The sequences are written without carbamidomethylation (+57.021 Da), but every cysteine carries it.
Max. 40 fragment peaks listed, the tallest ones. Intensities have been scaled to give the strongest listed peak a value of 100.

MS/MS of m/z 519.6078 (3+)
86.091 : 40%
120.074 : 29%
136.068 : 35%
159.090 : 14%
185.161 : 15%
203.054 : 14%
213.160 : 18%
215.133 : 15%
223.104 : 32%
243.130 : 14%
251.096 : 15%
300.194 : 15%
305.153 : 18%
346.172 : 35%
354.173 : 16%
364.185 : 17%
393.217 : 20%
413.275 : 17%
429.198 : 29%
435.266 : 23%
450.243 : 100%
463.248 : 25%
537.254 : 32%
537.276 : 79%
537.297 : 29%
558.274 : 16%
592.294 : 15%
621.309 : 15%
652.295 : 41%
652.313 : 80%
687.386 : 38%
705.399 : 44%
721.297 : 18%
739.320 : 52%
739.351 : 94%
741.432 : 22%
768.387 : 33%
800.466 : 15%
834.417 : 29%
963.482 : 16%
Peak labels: 393.217 = y3 +AFR | 450.243 = y4 +G | 537.276 = y5 +S | 652.313 = y6 +D | 739.351 = y7 +S | 364.185 = b3 +YSL | 463.248 = b4 +V | 834.417 = y8-H2O | 346.172 = b3-H2O | 800.466 = b7-H2O | 223.104 = a2 | 213.160 = LV internal | 413.275 = SLVL internal
Best candidate: YSLVLELSDSGAFR, probability 99%
Modifications: none
Monoisotopic mass: 1555.7882 Da
Mass error: +8.6 ppm
Share of listed intensity explained: 46%
Bond coverage: 7 of 13
Protein: Adipocyte plasma membrane-associated protein (APMAP, Q9HDC9)
Position in protein: 361-374
Measured neutral mass: 1555.802 Da

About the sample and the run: Organism of origin: Homo sapiens. The proteins had been digested by trypsin. The instrument in this experiment was TripleTOF 5600.